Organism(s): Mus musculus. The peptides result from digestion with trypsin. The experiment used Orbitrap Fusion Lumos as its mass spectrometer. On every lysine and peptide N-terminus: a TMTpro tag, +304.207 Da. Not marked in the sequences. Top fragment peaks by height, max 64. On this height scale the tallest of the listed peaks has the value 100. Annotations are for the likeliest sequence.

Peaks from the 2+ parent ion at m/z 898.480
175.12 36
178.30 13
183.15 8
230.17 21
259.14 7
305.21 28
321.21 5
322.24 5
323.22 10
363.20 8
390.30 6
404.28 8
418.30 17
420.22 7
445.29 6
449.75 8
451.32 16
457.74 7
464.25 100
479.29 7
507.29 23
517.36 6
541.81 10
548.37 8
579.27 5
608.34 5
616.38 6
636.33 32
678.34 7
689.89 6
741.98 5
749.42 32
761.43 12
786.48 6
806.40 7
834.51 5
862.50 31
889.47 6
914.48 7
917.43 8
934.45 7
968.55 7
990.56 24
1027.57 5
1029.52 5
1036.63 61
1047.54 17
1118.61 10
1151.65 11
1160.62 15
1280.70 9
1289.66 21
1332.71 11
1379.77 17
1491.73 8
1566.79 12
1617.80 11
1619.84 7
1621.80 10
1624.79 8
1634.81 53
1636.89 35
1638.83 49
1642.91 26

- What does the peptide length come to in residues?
  A total of 12 residues.

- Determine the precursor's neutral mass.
  Taking the proton mass 1.00728 off the m/z and then multiplying by 2 gives 1794.945 Da.

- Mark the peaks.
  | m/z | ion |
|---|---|
| 175.12 | y1 |
| 259.14 | y2-NH3 |
| 305.21 | tag ion |
| 363.20 | y3 |
| 464.25 | y4 |
| 479.29 | a1 |
| 507.29 | b1 |
| 579.27 | y5 |
| 608.34 | a2 |
| 636.33 | b2 |
| 678.34 | y6 |
| 749.42 | b3 |
| 806.40 | y7 |
| 834.51 | a4 |
| 862.50 | b4 |
| 889.47 | precursor-H2O²⁺ |
| 917.43 | y8-NH3 |
| 934.45 | y8 |
| 990.56 | b5 |
| 1029.52 | y9-H2O |
| 1047.54 | y9 |
| 1118.61 | b6 |
| 1160.62 | y10 |
| 1289.66 | y11 |
| 1332.71 | b8 |

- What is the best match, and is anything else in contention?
  W[Oxidation]ELLQQVDTSTR
Confidence in the match: 90%